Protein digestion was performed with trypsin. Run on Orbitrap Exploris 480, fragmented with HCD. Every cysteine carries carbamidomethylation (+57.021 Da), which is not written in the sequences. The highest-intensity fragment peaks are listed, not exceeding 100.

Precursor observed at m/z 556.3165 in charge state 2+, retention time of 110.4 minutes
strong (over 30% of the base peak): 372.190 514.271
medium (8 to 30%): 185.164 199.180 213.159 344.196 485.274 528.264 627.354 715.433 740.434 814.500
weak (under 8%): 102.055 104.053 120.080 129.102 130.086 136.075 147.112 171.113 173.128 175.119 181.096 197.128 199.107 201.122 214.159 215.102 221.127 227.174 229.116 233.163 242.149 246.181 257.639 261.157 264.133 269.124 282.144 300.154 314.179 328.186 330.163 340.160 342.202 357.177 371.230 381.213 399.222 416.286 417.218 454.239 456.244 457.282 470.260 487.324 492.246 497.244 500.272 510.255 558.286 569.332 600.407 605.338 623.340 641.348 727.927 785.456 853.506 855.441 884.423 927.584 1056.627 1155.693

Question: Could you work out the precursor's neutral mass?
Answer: 1110.618 Da [(m/z − 1.00728) × 2].

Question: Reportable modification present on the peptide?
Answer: Reportable modification: yes; cyclisation to pyroglutamate on the N-terminus.

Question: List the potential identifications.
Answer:
1) [-17.0265]-QFILLPGNAR	99%

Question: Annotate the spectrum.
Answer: y1 175.12; y4 417.22; y5 514.27; y5^2 257.64; y6 627.35; y6^2 314.18; y7 740.43; b3 372.19; b4 485.27; y5-NH3 497.24; a3 344.20; a4 457.28; internal IL-CO 199.18; internal IL 227.17; internal FI-CO 233.16; internal FI 261.16; internal PGN 269.12; internal PGNA 340.16; internal FILL 487.32; imm(F) 120.08

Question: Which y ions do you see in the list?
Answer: y1, y4, y5, y6 and y7.

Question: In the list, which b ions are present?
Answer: b3 and b4.

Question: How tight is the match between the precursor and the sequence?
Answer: We calculate m/z 556.3166, so the error is -0.1 ppm.